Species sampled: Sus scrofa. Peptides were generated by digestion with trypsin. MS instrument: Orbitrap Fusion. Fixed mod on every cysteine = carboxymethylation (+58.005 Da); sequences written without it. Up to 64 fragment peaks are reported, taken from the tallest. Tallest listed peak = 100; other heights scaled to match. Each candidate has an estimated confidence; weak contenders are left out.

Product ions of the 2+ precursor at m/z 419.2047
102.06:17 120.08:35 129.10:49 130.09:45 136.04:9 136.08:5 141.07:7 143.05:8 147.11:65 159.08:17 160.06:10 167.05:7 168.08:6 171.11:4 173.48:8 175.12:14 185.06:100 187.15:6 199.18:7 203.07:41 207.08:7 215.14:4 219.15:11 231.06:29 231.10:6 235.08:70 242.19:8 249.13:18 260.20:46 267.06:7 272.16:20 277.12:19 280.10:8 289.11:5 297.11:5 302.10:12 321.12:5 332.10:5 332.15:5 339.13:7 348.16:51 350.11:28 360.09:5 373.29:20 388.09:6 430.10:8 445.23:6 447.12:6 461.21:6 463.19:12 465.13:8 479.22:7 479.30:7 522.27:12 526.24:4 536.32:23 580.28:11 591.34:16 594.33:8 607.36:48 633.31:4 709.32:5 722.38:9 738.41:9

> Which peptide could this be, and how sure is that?
DDAM[Dioxidation]LLK
P(correct): 90%

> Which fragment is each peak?
147.11 (y1), 260.20 (y2), 373.29 (y3), 536.32 (y4), 607.36 (y5), 722.38 (y6), 231.06 (b2), 302.10 (b3), 465.13 (b4), 129.10 (y1-H2O), 130.09 (y1-NH3), 242.19 (y2-H2O), 447.12 (b4-H2O), 203.07 (a2), 348.16 (int(AM[Dioxidation]L)), 350.11 (int(DAM[Dioxidation])), 463.19 (int(DAM[Dioxidation]L))

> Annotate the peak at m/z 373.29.
It is y3 at m/z 373.29: the last 3 residues (LLK), charge 1+.